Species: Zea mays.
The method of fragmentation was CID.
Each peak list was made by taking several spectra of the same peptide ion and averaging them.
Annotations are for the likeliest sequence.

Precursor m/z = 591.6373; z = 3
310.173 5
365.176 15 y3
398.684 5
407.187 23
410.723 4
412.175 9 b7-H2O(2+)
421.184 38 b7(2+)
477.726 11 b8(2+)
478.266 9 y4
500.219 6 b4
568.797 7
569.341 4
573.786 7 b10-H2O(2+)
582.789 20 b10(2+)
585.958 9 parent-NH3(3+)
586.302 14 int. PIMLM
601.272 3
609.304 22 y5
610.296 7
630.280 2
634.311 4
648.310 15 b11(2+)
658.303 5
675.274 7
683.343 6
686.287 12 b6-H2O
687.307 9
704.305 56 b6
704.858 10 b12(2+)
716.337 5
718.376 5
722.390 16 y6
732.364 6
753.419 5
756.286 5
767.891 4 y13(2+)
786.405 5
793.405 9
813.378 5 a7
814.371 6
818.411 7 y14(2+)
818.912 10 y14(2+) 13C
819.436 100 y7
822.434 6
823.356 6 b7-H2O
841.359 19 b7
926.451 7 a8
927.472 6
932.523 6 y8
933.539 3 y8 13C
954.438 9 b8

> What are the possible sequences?
  HTFNFGHLPIMLMSK (prob. 0.99)

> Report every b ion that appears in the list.
b4, b6, b7, b8, b10, b11 and b12.